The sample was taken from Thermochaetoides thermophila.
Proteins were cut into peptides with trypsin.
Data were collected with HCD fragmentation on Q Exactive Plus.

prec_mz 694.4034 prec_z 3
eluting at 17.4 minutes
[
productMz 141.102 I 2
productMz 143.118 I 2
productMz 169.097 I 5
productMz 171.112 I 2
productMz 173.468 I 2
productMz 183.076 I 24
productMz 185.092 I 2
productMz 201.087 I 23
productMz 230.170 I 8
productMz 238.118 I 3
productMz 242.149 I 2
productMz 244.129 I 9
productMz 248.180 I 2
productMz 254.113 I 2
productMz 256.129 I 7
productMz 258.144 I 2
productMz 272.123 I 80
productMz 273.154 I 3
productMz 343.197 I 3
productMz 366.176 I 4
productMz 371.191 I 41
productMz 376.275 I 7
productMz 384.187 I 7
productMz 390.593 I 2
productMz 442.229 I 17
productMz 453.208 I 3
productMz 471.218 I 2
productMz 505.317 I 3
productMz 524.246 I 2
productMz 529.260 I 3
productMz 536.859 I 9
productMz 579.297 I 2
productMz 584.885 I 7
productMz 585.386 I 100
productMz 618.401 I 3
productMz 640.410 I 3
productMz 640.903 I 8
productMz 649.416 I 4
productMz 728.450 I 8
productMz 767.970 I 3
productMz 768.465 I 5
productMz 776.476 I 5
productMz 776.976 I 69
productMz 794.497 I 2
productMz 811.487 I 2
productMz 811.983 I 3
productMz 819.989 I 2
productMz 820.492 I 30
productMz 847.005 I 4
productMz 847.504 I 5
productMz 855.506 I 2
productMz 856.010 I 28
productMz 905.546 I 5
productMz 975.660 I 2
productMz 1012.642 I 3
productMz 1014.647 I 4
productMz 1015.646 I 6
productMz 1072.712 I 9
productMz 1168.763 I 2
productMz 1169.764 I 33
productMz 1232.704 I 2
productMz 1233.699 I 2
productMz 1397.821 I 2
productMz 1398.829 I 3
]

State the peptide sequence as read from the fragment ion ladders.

A neutral mass of 2080.188 Da follows from the precursor at m/z 694.4034 with charge 3+.

y ladder as read from the C-terminus, with water plus a proton (19.018) as the base:
y1 376.275: +357.257 = K(+229.16)
y2 505.317: +129.042 = E
y3 618.401: +113.084 = L/I
y4 975.660: +357.259 = K(+229.16)
y5 1072.712: +97.052 = P
y6 1169.764: +97.052 = P
The whole peptide (MH+) lies 911.43 above the last y ion, matching a stretch of undetermined residues

b series, reading in from the N-terminus, initial value a proton (1.007):
b2 201.087: +200.080 = a gap that may be A + E (this step gives no order)
b3 272.123: +71.036 = A
b4 371.191: +99.068 = V
b5 442.229: +71.038 = A
b6 529.260: +87.031 = S

Across the two ladders, b 529.260 to the complement of y 1169.764: 383.18 = a stretch of undetermined residues

Sequence with mass gaps: [200.080 Da]AVAS[383.18 Da]PPK(tmt)LEK(tmt). Mass does not tell L from I, so L stands for either.

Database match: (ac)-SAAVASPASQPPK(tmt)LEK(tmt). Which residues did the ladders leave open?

(ac)-SA accounts for the 200.080 gap (calc. 200.080).
PASQ accounts for the 383.18 gap (calc. 383.180).
Whole peptide: calculated 2080.193 Da, measured 2080.188.

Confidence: near certain, 99%
Peak identities: internal PA-CO = 141.10 | internal AV-CO = 143.12 | internal PA = 169.10 | internal AV = 171.11 | b2-H2O = 183.08 | internal SP = 185.09 | b2 = 201.09 | intact tag = 230.17 | internal ASP-H2O = 238.12 | internal AAV = 242.15 | a3 = 244.13 | b3-H2O = 254.11 | internal ASP = 256.13 | internal VAS = 258.14 | b3 = 272.12 | a4 = 343.20 | b4 = 371.19 | y1 = 376.28 | internal PASQ = 384.19 | b5 = 442.23 | y2 = 505.32 | b6 = 529.26 | y5(2+) = 536.86 | y6(2+) = 585.39 | y3 = 618.40 | y7-H2O(2+) = 640.41 | y7-NH3(2+) = 640.90 | y7(2+) = 649.42 | y9(2+) = 728.45 | y10-H2O(2+) = 767.97 | y10-NH3(2+) = 768.47 | y10(2+) = 776.98 | internal PPK(tmt)LE = 794.50 | y11-H2O(2+) = 811.49 | y11-NH3(2+) = 811.98 | y11(2+) = 820.49 | y12-H2O(2+) = 847.01 | y12-NH3(2+) = 847.50 | y12(2+) = 856.01 | y13(2+) = 905.55 | y4 = 975.66 | y5 = 1072.71 | y6 = 1169.76